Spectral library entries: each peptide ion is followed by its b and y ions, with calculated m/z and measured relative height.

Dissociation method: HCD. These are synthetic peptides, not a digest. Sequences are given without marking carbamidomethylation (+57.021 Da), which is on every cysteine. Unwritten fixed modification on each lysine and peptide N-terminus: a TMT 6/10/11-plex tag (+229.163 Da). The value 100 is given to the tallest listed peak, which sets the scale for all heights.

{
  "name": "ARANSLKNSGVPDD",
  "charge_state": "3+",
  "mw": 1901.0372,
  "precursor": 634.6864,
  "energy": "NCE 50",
  "ions": {"134.045": [20, "y1"], "229.158": [21, "b2 2+"], "249.072": [55, "y2"], "301.207": [29, "b1"], "346.124": [100, "y3"], "365.214": [13, "b5 2+"], "457.308": [22, "b2"], "528.346": [11, "b3"], "600.385": [18, "b7 2+"], "642.388": [11, "b4"], "657.406": [21, "b8 2+"], "700.922": [16, "b9 2+"], "729.421": [23, "b5"], "842.505": [36, "b6"]}
}

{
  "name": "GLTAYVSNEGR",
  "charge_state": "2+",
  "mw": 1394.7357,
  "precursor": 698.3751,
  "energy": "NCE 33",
  "ions": {"175.119": [31, "y1"], "232.140": [100, "y2"], "287.192": [36, "b1"], "361.183": [7, "y3"], "400.276": [36, "b2"], "501.323": [31, "b3"], "562.258": [16, "y5"], "572.361": [51, "b4"], "661.326": [15, "y6"], "735.424": [85, "b5"], "824.390": [22, "y7"], "834.492": [50, "b6"], "895.427": [27, "y8"], "921.524": [23, "b7"], "996.474": [40, "y9"], "1035.567": [11, "b8"], "1109.559": [14, "y10"], "1164.610": [28, "b9"], "1221.631": [20, "b10"]}
}

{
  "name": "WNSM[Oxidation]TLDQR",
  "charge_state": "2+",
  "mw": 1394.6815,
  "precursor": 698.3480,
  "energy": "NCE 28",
  "ions": {"175.119": [5, "y1"], "303.178": [100, "y2"], "416.250": [5, "b1"], "530.292": [2, "b2"], "531.289": [2, "y4"], "617.324": [2, "b3"], "1093.519": [8, "b7"]}
}

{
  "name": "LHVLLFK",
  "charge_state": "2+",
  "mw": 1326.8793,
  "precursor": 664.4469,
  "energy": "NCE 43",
  "ions": {"343.254": [90, "b1"], "376.276": [60, "y1"], "480.313": [100, "b2"], "523.344": [68, "y2"], "579.382": [61, "b3"], "636.428": [55, "y3"], "692.466": [36, "b4"], "749.512": [47, "y4"], "805.550": [15, "b5"], "848.581": [32, "y5"], "985.640": [17, "y6"]}
}

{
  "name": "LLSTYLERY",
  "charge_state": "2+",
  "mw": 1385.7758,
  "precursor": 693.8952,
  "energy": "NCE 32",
  "ions": {"182.081": [11, "y1"], "338.182": [43, "y2"], "343.254": [62, "b1"], "456.338": [34, "b2"], "467.225": [5, "y3"], "543.370": [20, "b3"], "580.309": [6, "y4"], "603.358": [76, "b8 2+"], "644.418": [48, "b4"], "743.372": [11, "y5"], "807.481": [97, "b5"], "844.420": [20, "y6"], "920.565": [55, "b6"], "931.452": [64, "y7"], "1044.536": [100, "y8"], "1049.608": [61, "b7"]}
}